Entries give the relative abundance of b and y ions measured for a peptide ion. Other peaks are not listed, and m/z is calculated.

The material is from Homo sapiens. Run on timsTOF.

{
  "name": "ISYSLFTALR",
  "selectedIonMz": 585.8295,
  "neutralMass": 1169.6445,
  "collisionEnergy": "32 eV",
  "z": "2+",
  "Mz": [359.240,364.187,451.219,460.288,607.356,720.440,807.472,970.536,1057.568],
  "intensity": [52.4,34.4,51.4,97.3,100.0,81.4,56.3,14.2,54.1],
  "label": ["y3","b3","b4","y4","y5","y6","y7","y8","y9"]
}

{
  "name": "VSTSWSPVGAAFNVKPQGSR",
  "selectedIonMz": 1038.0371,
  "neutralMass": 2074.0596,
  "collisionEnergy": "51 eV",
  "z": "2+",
  "Mz": [288.155,544.284,648.299,672.379,885.490,1032.558,1043.516,1174.633,1403.695,1427.775,1514.807],
  "intensity": [90.5,95.2,100.0,86.9,58.3,38.1,53.6,26.2,48.8,14.3,42.8],
  "label": ["b3","y5","b6","y6","y8","y9","b11","y11","b14","y14","y15"]
}

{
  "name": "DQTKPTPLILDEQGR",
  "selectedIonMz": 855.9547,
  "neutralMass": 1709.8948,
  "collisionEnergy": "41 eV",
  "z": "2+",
  "Mz": [244.093,345.140,360.199,473.235,489.242,570.288,671.336,717.353,830.437,881.473,943.521,994.557,1040.573,1238.674,1366.769],
  "intensity": [54.2,54.8,62.6,31.0,51.0,27.7,100.0,56.2,40.6,14.2,38.7,45.8,12.3,65.2,27.1],
  "label": ["b2","b3","y3","b4","y4","b5","b6","y6","y7","b8","y8","b9","y9","y11","y12"]
}

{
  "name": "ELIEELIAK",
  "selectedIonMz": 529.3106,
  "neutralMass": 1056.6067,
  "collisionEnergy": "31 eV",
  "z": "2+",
  "Mz": [331.234,444.318,485.261,573.361,702.403,815.487],
  "intensity": [38.5,46.8,45.5,46.1,100.0,42.9],
  "label": ["y3","y4","b4","y5","y6","y7"]
}

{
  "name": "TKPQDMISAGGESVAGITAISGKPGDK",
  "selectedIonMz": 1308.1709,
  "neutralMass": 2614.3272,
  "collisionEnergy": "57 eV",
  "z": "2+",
  "Mz": [416.214,601.330,688.362,701.329,814.413,901.445,1143.637],
  "intensity": [100.0,77.3,49.5,60.8,36.1,12.4,36.1],
  "label": ["y4","y6","y7","b6","b7","b8","y12"]
}

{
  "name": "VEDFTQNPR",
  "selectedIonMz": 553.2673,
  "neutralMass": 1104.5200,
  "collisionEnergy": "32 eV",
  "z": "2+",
  "Mz": [272.172,344.145,386.215,514.273,592.261,615.321,762.389,877.416,1006.459],
  "intensity": [43.0,13.5,35.1,39.7,22.4,60.7,81.3,100.0,11.2],
  "label": ["y2","b3","y3","y4","b5","y5","y6","y7","y8"]
}

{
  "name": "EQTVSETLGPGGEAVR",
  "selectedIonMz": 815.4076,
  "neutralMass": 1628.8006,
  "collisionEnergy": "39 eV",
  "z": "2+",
  "Mz": [258.108,359.156,458.225,531.289,674.299,685.363,742.384,775.347,855.468,1085.559,1172.591,1271.659,1372.707],
  "intensity": [41.7,42.9,12.8,25.6,40.4,100.0,41.0,34.0,47.4,28.2,14.1,73.1,51.3],
  "label": ["b2","b3","b4","y5","b6","y7","y8","b7","y9","y11","y12","y13","y14"]
}

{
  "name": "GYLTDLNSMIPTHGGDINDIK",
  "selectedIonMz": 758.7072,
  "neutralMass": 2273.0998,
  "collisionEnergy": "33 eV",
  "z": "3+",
  "Mz": [260.197,334.176,375.224,435.224,489.267,550.251,583.794,640.336,663.335,705.856,717.378,749.372,774.399,777.378,806.393,831.421,836.885,862.935,920.449,968.480,970.973,1027.515,1108.534,1166.580],
  "intensity": [43.1,34.3,42.5,34.3,40.4,56.8,100.0,43.8,33.6,59.6,37.0,6.2,39.7,47.9,47.3,34.9,20.5,56.8,39.7,33.6,36.3,23.3,45.9,38.4],
  "label": ["y2","b3","y3","b4","y4","b5","y11²⁺","y12²⁺","b6","y13²⁺","y6","y14²⁺","y7","b7","y15²⁺","y8","b16²⁺","y16²⁺","y17²⁺","y9","y18²⁺","y19²⁺","b10","y11"]
}

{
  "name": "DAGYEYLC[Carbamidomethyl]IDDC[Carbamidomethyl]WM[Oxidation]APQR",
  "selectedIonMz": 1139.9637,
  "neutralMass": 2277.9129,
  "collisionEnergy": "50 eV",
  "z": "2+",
  "Mz": [400.230,536.199,618.303,699.262,812.346,964.413,1194.467,1307.551,1467.581],
  "intensity": [82.2,56.7,100.0,43.3,28.9,76.7,10.0,86.7,26.7],
  "label": ["y3","b5","y5","b6","b7","y7","y9","y10","y11"]
}

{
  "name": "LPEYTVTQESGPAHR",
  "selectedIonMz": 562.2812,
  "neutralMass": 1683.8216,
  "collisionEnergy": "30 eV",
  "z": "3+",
  "Mz": [312.664,340.187,383.215,441.215,480.268,491.739,503.250,537.289,541.273,604.298,624.321,673.328,703.366,737.850,753.364,755.862,786.376,804.414,881.422,982.470,1081.538,1148.547,1182.586,1474.692],
  "intensity": [49.5,37.4,38.4,100.0,12.1,49.5,18.7,54.5,54.5,22.7,42.4,27.3,25.8,43.4,33.3,22.7,4.5,18.7,7.6,30.3,31.8,29.8,29.8,19.7],
  "label": ["y6²⁺","b3","y3","y8²⁺","y4","y9²⁺","b4","y5","y10²⁺","b5","y6","y12²⁺","b6","y13²⁺","y7","b14²⁺","y14²⁺","b7","y8","y9","y10","b10","y11","y13"]
}

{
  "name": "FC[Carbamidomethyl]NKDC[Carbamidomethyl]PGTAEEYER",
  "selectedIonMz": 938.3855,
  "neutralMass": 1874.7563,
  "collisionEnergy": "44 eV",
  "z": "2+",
  "Mz": [596.267,665.271,725.310,796.347,825.302,897.395,979.376,1051.469,1211.500,1326.527,1454.622],
  "intensity": [99.0,65.7,21.9,9.5,20.9,39.0,60.0,90.5,25.7,100.0,50.5],
  "label": ["y4","b5","y5","y6","b6","y7","b8","y9","y10","y11","y12"]
}

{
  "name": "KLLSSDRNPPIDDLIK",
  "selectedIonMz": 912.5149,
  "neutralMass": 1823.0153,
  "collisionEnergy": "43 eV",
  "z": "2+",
  "Mz": [373.281,488.308,529.334,603.335,644.361,910.524,914.505,1336.722],
  "intensity": [52.2,63.5,49.6,100.0,48.7,20.0,69.6,46.1],
  "label": ["y3","y4","b5","y5","b6","y8","b8","b12"]
}

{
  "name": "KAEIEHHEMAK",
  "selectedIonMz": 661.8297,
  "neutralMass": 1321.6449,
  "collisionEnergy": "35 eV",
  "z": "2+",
  "Mz": [329.182,349.190,442.266,571.309,615.292,708.367,752.351,845.426,881.393,974.469,994.477,1123.520,1176.547],
  "intensity": [75.0,100.0,58.9,85.7,54.4,66.9,27.7,81.2,18.8,53.6,31.2,29.5,46.4],
  "label": ["b3","y3","b4","b5","y5","b6","y6","b7","y7","b8","y8","y9","b10"]
}